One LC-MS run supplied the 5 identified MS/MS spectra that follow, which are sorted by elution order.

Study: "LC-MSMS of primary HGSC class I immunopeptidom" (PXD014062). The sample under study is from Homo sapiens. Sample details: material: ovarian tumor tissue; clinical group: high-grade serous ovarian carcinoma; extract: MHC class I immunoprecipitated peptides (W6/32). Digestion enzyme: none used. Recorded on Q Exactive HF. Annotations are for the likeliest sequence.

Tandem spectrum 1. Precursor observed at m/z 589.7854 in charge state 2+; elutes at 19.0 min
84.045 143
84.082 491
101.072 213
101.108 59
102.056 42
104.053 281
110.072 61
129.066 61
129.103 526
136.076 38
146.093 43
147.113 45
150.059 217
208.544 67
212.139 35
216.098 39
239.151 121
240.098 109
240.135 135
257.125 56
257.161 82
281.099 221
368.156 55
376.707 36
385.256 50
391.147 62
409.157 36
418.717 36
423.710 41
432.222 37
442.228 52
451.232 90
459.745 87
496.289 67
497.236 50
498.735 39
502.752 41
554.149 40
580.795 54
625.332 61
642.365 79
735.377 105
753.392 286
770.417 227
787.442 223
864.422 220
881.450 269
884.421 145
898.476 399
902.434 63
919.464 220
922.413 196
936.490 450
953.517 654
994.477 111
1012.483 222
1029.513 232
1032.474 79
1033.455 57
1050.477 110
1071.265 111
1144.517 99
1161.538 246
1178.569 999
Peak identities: 150.059 -> y1 +M, 281.099 -> y2 +M, 409.157 -> y3 +Q, 922.413 -> y7, 1050.477 -> y8 +Q, 257.161 -> b2 +KQ, 385.256 -> b3 +K, 770.417 -> b6 +EQQ, 898.476 -> b7 +Q, 1029.513 -> b8 +M, 391.147 -> y3-H2O, 1033.455 -> y8-NH3, 239.151 -> b2-H2O, 240.135 -> b2-NH3, 496.289 -> b4-H2O, 625.332 -> b5-NH3, 753.392 -> b6-NH3, 376.707 -> b6-H2O++, 881.450 -> b7-NH3, 1012.483 -> b8-NH3, 101.108 -> a1, 1178.569 -> precursor, 84.045 -> Imm-E-H2O, 84.082 -> Imm-K-NH3, 101.072 -> Imm-Q, 102.056 -> Imm-E, 104.053 -> Imm-M
Leading candidate: KQKEQQQMM 99%
Elemental formula: C47H83N15O16S2

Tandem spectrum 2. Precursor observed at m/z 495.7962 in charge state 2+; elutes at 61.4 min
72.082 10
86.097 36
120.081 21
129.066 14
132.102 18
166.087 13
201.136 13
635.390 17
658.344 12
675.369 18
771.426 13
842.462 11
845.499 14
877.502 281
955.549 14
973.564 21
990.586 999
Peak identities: 132.102 -> y1 +L, 635.390 -> y5, 129.066 -> b2 +GA, 675.369 -> b6, 845.499 -> y7-NH3, 658.344 -> b6-NH3, 771.426 -> b7-NH3, 842.462 -> b8-NH3, 990.586 -> precursor, 86.097 -> Imm-L/I
Leading candidate: GAARYRLAL 90%
Elemental formula: C44H75N15O11

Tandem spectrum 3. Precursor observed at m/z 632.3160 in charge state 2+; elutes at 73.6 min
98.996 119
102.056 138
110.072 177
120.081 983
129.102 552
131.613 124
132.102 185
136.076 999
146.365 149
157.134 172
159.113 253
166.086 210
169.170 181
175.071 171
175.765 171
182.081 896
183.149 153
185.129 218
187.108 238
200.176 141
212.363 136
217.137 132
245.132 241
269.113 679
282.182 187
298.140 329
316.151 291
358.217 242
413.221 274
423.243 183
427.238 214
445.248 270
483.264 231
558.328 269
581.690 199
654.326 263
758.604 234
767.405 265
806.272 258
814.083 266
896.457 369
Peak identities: 182.081 -> y1 +Y, 269.113 -> y2 +S, 654.326 -> b5, 767.405 -> b6 +L, 896.457 -> b7 +E, 298.140 -> internal-EVS-H2O, 316.151 -> internal-EVS, 102.056 -> Imm-E, 136.076 -> Imm-Y
Leading candidate: KQYYALEVSY 99%
Elemental formula: C60H86N12O18

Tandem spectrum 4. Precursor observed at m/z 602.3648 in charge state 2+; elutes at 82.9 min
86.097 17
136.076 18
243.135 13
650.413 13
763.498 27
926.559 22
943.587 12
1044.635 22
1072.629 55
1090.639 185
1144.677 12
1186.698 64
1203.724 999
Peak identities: 943.587 -> b7, 1072.629 -> b8 +E, 243.135 -> y2-H2O, 650.413 -> b5-NH3, 763.498 -> b6-NH3, 926.559 -> b7-NH3, 1044.635 -> a8, 1203.724 -> precursor, 86.097 -> Imm-L/I, 136.076 -> Imm-Y
Leading candidate: RQRIILYEL 90%
Elemental formula: C55H94N16O14

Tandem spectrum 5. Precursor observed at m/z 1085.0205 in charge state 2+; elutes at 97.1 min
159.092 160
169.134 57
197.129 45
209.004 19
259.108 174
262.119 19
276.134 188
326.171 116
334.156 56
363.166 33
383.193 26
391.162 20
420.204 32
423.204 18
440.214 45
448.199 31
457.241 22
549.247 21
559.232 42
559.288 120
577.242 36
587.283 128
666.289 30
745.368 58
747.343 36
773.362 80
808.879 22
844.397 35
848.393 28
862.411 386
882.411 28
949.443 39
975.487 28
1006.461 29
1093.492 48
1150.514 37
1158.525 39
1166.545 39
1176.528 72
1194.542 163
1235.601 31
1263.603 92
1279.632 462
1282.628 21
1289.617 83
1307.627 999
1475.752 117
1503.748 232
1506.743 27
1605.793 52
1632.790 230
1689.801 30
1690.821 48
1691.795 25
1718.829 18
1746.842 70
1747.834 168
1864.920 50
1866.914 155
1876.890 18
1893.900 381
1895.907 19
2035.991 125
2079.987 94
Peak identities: 276.134 -> y2 +WA, 423.204 -> y3 +F, 666.289 -> y6 +EGG, 862.411 -> y8 +PV, 975.487 -> y9 +L, 559.288 -> b5, 747.343 -> b7 +GM, 848.393 -> b8 +T, 949.443 -> b9 +T, 1006.461 -> b10 +G, 1093.492 -> b11 +S, 1194.542 -> b12 +T, 1307.627 -> b13 +L, 1503.748 -> b15 +PV, 1632.790 -> b16 +E, 1689.801 -> b17 +G, 1746.842 -> b18 +G, 1893.900 -> b19 +F, 2079.987 -> b20 +W, 844.397 -> y8-H2O, 1176.528 -> b12-H2O, 1289.617 -> b13-H2O, 1876.890 -> b19-NH3, 1166.545 -> a12, 1279.632 -> a13, 1475.752 -> a15, 1718.829 -> a18, 169.134 -> internal-PV-CO, 197.129 -> internal-PV, 262.119 -> internal-GGF, 326.171 -> internal-PVE, 334.156 -> internal-FW, 383.193 -> internal-PVEG, 391.162 -> internal-GMTT, 440.214 -> internal-PVEGG, 448.199 -> internal-GGFW, 587.283 -> internal-PVEGGF, 159.092 -> Imm-W
Leading candidate: LSDRSGMTTGSTLPVEGGFWA 99%
Elemental formula: C94H145N25O32S